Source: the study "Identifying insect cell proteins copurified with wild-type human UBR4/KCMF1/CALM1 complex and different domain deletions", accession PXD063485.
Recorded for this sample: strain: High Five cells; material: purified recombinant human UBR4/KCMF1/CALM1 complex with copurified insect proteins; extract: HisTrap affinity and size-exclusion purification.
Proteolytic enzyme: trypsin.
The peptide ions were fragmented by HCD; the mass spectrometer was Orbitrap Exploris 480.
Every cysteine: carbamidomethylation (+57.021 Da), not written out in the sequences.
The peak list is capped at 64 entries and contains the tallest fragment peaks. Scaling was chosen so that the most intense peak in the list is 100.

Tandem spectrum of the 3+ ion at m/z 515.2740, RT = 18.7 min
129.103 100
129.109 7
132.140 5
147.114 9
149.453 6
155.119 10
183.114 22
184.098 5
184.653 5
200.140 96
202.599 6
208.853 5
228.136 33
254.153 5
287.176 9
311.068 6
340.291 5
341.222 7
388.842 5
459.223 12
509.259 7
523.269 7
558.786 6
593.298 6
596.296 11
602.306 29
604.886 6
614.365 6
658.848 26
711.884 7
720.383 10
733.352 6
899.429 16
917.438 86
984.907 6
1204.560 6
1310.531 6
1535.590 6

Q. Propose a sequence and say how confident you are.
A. NLLSAKPSHSTSSSK 0.99

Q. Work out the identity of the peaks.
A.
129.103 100 y1-18
129.109 7 n/a
132.140 5 n/a
147.114 9 y1
149.453 6 n/a
155.119 10 n/a
183.114 22 n/a
184.098 5 n/a
184.653 5 n/a
200.140 96 a2
202.599 6 n/a
208.853 5 n/a
228.136 33 b2
254.153 5 n/a
287.176 9 int SAK
311.068 6 n/a
340.291 5 n/a
341.222 7 b3
388.842 5 n/a
459.223 12 y9^2
509.259 7 y5
523.269 7 y10^2
558.786 6 y11^2
593.298 6 y12-18^2
596.296 11 y6
602.306 29 y12^2
604.886 6 n/a
614.365 6 n/a
658.848 26 y13^2
711.884 7 n/a
720.383 10 n/a
733.352 6 y7
899.429 16 y9-18
917.438 86 y9
984.907 6 n/a
1204.560 6 n/a
1310.531 6 n/a
1535.590 6 n/a

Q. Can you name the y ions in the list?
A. y1, y5, y6, y7, y9, y10, y11, y12 and y13.

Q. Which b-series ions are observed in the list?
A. b2 and b3.

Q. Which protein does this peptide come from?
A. Uncharacterized protein LOC113491731 isoform X1 (LOC113491731, A0A7E5V8R6), residues 142 to 156.

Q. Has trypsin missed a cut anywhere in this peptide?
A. Missed cleavages: none.